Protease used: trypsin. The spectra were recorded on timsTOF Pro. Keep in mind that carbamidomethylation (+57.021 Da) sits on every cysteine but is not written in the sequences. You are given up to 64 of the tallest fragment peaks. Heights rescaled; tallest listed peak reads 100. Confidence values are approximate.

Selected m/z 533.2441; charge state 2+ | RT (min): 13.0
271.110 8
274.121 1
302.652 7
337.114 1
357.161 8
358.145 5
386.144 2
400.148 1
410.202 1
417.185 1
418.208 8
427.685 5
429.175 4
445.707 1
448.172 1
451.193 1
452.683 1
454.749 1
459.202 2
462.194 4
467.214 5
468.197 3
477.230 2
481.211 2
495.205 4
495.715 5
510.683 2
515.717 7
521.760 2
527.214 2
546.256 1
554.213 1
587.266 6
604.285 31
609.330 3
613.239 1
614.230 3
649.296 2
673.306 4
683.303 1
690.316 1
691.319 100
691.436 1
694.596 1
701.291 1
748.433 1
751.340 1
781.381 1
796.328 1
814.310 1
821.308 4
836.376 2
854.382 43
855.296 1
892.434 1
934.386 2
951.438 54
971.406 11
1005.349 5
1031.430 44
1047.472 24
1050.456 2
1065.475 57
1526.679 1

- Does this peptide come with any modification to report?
  The answer is no.

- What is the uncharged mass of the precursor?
  Mass (neutral) 1064.474 Da, computed as (m/z − 1.00728) × 2.

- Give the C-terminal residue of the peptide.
  It is arginine (R).

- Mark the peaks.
  y3	418.21
y4	604.29
y5	691.32
y6	854.38
y7	951.44
b4	462.19
y4-NH3	587.27
y5-H2O	673.31
y6-H2O	836.38
y7-H2O++	467.21
b3-H2O	357.16
b3-NH3	358.15
precursor	1065.48
internal-SW	274.12

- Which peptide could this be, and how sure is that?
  {"NPYSWNER": "99%"}

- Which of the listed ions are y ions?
  y3, y4, y5, y6 and y7.

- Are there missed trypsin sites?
  No missed cleavages.